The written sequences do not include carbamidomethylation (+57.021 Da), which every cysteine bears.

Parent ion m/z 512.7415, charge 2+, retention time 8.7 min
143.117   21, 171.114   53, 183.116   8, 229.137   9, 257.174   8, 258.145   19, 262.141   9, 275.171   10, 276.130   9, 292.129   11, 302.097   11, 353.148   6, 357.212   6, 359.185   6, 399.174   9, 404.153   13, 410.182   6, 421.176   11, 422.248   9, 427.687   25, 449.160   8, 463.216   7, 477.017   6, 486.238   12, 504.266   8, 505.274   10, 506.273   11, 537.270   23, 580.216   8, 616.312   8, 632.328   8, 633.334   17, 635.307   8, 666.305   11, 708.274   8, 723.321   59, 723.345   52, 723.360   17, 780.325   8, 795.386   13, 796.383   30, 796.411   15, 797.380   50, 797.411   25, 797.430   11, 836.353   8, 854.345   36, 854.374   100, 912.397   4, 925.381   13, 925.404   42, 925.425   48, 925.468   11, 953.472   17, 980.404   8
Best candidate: VAMGEDFQK (almost certain, 99%)
PTMs: none
Theoretical neutral mass: 1023.4695 Da
Precursor error: -1.1 ppm
Share of listed intensity explained: 40%
Bond coverage: 6 of 8
Observed mass: 1023.468 Da
Fragment annotation: 854.374: y7+, 723.321: y6+, 171.114: b2+, 925.404: y8+, 427.687: y7++, 537.270: y4+, 143.117: a2+, 258.145: y2-NH3+, 302.097: int GED, 666.305: y5+, 275.171: y2+, 836.353: y7-H2O+, 463.216: y8++

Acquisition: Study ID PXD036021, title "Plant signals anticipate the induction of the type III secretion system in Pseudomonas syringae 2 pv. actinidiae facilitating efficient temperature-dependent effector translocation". The sample originates from Pseudomonas syringae. Enzyme: trypsin. Acquisition instrument: TripleTOF 5600.